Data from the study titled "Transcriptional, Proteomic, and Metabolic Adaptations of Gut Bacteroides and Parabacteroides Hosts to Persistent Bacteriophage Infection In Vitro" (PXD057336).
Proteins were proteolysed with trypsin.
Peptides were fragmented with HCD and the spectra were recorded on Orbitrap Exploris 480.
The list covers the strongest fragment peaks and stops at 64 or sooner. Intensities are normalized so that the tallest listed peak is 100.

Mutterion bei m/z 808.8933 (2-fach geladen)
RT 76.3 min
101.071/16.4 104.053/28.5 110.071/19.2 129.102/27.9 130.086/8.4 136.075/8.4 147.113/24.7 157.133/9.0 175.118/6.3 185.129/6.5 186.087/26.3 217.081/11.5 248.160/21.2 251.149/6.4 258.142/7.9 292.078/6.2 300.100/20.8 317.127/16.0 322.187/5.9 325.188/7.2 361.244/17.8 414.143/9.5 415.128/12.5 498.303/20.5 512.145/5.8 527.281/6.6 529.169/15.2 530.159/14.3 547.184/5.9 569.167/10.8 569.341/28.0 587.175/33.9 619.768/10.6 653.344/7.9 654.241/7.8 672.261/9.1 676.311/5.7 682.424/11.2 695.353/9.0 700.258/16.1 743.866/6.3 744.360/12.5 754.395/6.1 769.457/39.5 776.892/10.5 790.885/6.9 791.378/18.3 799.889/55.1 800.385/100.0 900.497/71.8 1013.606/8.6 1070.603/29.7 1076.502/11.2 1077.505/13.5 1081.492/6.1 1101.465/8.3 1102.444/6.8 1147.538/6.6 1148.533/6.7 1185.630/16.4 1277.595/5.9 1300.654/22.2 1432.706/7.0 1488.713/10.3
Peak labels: 800.385 -> parent-NH3++ | 900.497 -> y_8 | 799.889 -> parent-H2O++ | 769.457 -> y_7 | 587.175 -> b_6-NH3 | 1070.603 -> y_10 | 104.053 -> imm M | 569.341 -> y_5 | 129.102 -> y_1-H2O | 186.087 -> b_2 | 147.113 -> y_1 | 1300.654 -> y_12 | 248.160 -> y_2 | 300.100 -> b_3-NH3 | 498.303 -> y_4 | 110.071 -> imm H | 361.244 -> y_3 | 101.071 -> a_1 | 1185.630 -> y_11 | 700.258 -> b_7-NH3 | 317.127 -> b_3 | 529.169 -> b_5-H2O | 530.159 -> b_5-NH3 | 415.128 -> b_4-NH3 | 682.424 -> y_6 | 619.768 -> b_12-H2O++ | 1488.713 -> y_14 | 414.143 -> b_4-H2O | 157.133 -> internal IA-CO | 130.086 -> y_1-NH3 | 1101.465 -> b_11-H2O | 1102.444 -> b_11-NH3 | 185.129 -> internal IA | 251.149 -> internal HL | 322.187 -> internal IAH | 547.184 -> b_5 | 676.311 -> b_13-H2O++
Match: QGMDDGIMSIAHLTK (99%)
Mass error: +1.4 ppm | Cleavages seen: 13 of 14 | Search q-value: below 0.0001 | Precursor neutral mass: 1615.772 Da